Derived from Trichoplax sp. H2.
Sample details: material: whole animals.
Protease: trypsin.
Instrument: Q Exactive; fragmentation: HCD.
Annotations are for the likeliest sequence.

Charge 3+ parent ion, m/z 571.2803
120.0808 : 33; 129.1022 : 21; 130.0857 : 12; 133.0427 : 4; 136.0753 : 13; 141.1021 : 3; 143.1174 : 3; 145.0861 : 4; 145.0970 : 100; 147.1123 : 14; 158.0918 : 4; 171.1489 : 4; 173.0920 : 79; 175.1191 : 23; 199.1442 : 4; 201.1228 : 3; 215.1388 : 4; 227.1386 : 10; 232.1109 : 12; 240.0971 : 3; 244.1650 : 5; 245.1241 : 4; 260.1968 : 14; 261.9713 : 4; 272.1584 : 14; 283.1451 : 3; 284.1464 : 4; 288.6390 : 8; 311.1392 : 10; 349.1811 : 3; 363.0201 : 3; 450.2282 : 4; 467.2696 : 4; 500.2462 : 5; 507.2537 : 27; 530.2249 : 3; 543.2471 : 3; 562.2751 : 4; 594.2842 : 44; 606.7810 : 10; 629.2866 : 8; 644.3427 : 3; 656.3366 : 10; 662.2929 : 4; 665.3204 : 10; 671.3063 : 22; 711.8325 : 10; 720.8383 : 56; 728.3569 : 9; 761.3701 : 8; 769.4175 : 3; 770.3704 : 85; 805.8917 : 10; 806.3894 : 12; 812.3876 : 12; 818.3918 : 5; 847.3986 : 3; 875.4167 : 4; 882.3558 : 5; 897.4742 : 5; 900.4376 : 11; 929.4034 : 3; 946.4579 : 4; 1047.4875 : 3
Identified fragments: 145.0970 -> a2, 770.3704 -> y14++, 173.0920 -> b2, 720.8383 -> y13++, 594.2842 -> y6, 120.0808 -> imm(F), 507.2537 -> y5, 175.1191 -> y1, 671.3063 -> y12++, 272.1584 -> b3, 812.3876 -> y8, 806.3894 -> y15++ isotope, 900.4376 -> b8, 711.8325 -> y13-H2O++, 805.8917 -> y15++, 665.3204 -> y7, 606.7810 -> y11++, 288.6390 -> y6-H2O++, 761.3701 -> y14-H2O++, 244.1650 -> a3, 158.0918 -> y1-NH3, 245.1241 -> y2-NH3, 450.2282 -> y4, 199.1442 -> int VV, 171.1489 -> int VV-CO, 662.2929 -> y12-H2O++, 349.1811 -> y3
Likeliest peptide: TAVVEREDFASGTSSR
Assignment confidence: 99%
Calculated monoisotopic mass: 1710.8173 Da | Error: +1.0 ppm | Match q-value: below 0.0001 | Protein match: glycerol-3-phosphate dehydrogenase (TRIADDRAFT_64277, B3S890) | Position in protein: 69-84 | Precursor neutral mass: 1710.819 Da